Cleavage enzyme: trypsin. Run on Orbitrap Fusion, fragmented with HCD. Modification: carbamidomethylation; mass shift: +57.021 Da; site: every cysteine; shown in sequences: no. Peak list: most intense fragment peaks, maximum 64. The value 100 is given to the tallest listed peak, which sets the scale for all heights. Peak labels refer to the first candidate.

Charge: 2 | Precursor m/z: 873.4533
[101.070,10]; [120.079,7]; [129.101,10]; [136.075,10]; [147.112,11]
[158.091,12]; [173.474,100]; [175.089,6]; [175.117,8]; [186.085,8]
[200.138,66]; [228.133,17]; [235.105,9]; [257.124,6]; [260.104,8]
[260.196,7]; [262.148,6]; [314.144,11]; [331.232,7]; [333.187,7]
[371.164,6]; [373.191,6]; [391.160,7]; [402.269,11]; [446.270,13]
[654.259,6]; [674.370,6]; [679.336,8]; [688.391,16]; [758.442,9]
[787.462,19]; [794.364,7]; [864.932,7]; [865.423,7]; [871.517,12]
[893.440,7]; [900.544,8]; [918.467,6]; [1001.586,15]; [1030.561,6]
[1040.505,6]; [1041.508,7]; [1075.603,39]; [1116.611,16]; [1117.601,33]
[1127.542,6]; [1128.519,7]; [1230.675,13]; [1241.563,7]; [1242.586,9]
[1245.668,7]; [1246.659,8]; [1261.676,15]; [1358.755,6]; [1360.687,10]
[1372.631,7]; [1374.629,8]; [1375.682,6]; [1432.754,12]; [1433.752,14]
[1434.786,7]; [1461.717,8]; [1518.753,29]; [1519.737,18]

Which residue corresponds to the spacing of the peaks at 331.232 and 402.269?
The spacing comes out at 71.037. That corresponds to alanine (A), residue mass 71.037.

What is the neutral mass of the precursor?
1744.892 Da, where the mass equals 2 times (m/z − 1.00728).

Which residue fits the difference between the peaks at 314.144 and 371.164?
The observed gap, 57.020, agrees with the residue mass of glycine (G), 57.021.

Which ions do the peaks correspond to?
147.11 y_1, 260.20 y_2, 331.23 y_3, 402.27 y_4, 758.44 y_7, 871.52 y_8, 1075.60 y_10, 1261.68 y_11, 1432.75 y_13, 186.09 b_2, 314.14 b_3, 371.16 b_4, 129.10 y_1-18, 654.26 b_6-17, 158.09 a_2, 864.93 p-17^2, 257.12 AQG internal, 101.07 Q immonium, 120.08 F immonium, 1433.75 y_13 isotope

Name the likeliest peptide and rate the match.
NAQGNWGFLDQIAALK - very high

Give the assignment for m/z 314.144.
m/z 314.144, ion b_3, the first 3 residues (NAQ), charge 1+.

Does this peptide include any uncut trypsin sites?
Count: 0.

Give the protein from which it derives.
Carboxylic ester hydrolase (ROHU_026428, A0A498MFY3), residues 187 to 202.

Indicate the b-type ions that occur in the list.
b2, b3 and b4.